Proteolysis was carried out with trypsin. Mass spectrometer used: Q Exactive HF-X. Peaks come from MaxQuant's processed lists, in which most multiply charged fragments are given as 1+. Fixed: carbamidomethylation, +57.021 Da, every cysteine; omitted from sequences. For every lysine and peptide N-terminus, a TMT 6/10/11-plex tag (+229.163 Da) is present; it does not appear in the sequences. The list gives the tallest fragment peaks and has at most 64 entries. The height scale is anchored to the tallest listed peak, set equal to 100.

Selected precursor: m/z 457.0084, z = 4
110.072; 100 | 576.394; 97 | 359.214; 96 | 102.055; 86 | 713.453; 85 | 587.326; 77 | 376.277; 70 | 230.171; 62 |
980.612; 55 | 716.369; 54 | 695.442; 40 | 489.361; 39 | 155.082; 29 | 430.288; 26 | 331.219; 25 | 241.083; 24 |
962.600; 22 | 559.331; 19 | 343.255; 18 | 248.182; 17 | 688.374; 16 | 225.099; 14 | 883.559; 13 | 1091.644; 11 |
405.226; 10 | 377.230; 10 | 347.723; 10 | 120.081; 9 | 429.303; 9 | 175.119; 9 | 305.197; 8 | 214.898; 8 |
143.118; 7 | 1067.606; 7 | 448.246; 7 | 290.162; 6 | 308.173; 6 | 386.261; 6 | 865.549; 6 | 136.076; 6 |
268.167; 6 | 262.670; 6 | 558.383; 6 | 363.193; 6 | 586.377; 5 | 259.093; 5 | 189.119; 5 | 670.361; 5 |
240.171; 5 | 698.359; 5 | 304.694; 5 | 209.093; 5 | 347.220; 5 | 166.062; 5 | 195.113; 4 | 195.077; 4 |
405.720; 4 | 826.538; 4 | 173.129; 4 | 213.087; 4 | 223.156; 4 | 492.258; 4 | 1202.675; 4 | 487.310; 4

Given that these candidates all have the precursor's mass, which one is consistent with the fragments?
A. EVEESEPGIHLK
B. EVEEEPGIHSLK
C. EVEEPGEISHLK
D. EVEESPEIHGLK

EVEEEPGIHSLK, option B.

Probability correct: 99%
Ions assigned: 376.277 y(1), 489.361 y(2), 576.394 y(3), 713.453 y(4), 826.538 y(5), 883.559 y(6), 980.612 y(7), 359.214 b(1), 587.326 b(3), 716.369 b(4), 558.383 y(3)-H2O, 695.442 y(4)-H2O, 865.549 y(6)-H2O, 962.600 y(7)-H2O, 1091.644 y(8)-H2O, 698.359 b(4)-H2O, 331.219 a(1), 430.288 a(2), 559.331 a(3), 688.374 a(4), 155.082 int PG, 225.099 int HS, 241.083 int EE-H2O, 259.093 int EE, 268.167 int PGI, 308.173 int GIH, 405.226 int PGIH, 492.258 int PGIHS, 102.055 E immonium, 110.072 H immonium, 230.171 cleaved tag